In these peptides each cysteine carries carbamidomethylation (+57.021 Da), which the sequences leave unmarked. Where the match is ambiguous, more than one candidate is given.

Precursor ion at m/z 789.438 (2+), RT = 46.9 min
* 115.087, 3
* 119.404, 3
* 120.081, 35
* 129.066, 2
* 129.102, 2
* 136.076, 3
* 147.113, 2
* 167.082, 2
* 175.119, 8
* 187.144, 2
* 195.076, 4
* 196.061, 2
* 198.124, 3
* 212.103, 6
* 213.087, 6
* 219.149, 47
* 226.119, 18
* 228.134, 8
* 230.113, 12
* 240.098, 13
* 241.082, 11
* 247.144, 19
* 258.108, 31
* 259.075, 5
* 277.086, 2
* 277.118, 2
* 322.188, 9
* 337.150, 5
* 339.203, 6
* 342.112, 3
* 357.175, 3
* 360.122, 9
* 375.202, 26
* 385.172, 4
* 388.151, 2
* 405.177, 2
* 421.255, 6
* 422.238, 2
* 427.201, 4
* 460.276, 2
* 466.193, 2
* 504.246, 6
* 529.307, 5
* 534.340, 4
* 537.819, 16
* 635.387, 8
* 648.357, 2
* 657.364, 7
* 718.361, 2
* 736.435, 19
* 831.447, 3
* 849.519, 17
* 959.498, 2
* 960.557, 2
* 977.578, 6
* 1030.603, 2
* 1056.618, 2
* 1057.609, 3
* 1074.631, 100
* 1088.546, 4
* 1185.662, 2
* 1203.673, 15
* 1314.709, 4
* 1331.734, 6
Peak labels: y1 = 175.119 | y2 = 322.188 | y3 = 421.255 | y4 = 534.340 | y5 = 635.387 | y6 = 736.435 | y7 = 849.519 | y8 = 977.578 | y9 = 1074.631 | y9 2+ = 537.819 | y10 = 1203.673 | y11 = 1331.734 | b2 = 247.144 | b3 = 375.202 | b4 = 504.246 | y8-NH3 = 960.557 | y9-H2O = 1056.618 | y9-NH3 = 1057.609 | y9-NH3 2+ = 529.307 | y10-H2O = 1185.662 | y11-NH3 = 1314.709 | y11-H2O 2+ = 657.364 | a2 = 219.149 | internal-PQ-CO = 198.124 | internal-PQ = 226.119 | internal-VQ = 228.134 | internal-QE-CO = 230.113 | internal-QE-H2O = 240.098 | internal-QE = 258.108 | internal-PQL = 339.203 | internal-VQE = 357.175 | imm. F = 120.081
First choice: FVQEPQLTTLVFR, almost certain
Calculated mass: 1576.8613 Da
Matched intensity: 81%
Backbone bonds with an ion: 11 of 12
Residues whose order the peaks leave open: F1-V2
Probable second peptide in the scan: EM[Oxidation]TLEQLEEALEK [z=2] - y1 = 147.113 | b2 = 277.086 | y4 = 460.276 | y6 = 718.361 | y7 = 831.447 | y8 = 959.498 | y9 = 1088.546

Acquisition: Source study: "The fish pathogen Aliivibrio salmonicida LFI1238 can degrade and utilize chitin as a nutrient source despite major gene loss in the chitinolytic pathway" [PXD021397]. The biological material was derived from Aliivibrio salmonicida LFI1238. Sample details: strain: LFI1238; medium: minimal medium with 1% beta-chitin as sole carbon source; time: mid-exponential phase. Protease: trypsin. Mass spectrometer Q Exactive, fragmentation HCD.